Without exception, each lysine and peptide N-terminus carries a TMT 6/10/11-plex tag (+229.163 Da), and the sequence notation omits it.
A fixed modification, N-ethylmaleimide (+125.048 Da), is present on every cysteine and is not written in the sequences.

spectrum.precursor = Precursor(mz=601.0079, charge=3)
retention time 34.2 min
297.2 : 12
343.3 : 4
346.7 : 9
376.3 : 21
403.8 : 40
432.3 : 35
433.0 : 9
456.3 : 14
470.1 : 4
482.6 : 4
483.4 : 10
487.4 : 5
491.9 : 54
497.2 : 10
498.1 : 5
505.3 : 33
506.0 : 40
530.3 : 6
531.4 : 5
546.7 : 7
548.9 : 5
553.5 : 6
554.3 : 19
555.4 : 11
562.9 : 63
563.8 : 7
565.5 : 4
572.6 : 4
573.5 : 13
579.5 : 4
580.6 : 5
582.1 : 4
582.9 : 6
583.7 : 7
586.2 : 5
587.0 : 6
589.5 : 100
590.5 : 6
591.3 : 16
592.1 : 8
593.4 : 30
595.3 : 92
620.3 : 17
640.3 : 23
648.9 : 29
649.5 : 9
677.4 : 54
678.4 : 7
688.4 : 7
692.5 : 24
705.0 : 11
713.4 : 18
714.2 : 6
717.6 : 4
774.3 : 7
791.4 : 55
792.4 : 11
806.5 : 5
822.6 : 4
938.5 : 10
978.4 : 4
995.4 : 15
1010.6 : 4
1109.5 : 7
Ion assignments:
376.3 → y1+ +K
505.3 → y2+ +E
620.3 → y3+ +D
677.4 → y4+ +G
791.4 → y5+ +N
938.5 → y6+ +F
995.4 → y7+ +G
1109.5 → y8+ +N
343.3 → b1+ +I
456.3 → b2+ +L
593.4 → b3+ +H
297.2 → b3++
692.5 → b4+ +V
346.7 → b4++
806.5 → b5+ +N
403.8 → b5++
432.3 → b6++ +G
1010.6 → b7+ +F
506.0 → b7++
562.9 → b8++ +N
591.3 → b9++ +G
648.9 → b10++ +D
713.4 → b11++ +E
487.4 → y2-H2O+
774.3 → y5-NH3+
978.4 → y7-NH3+
565.5 → a3+
640.3 → b10-NH3++ or b10-H2O++
595.3 → precursor-H2O+++
678.4 → y4+ iso1
792.4 → y5+ iso1
Hits:
1. ILHVNGFNGDEK	99%
Modifications: only the fixed ones
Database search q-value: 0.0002
Protein match: Guanine nucleotide-binding protein G(s) subunit alpha (Gnas, Z4YKV1)
Position in protein: 62-73

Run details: The sample under study is from Mus musculus. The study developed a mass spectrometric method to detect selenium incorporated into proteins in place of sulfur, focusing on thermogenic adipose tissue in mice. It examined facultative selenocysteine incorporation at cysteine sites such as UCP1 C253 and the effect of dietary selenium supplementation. Digested with trypsin. Fragmentation by CID; spectra measured on LTQ Orbitrap Velos. Expect fragment mass errors of up to 0.5 m/z.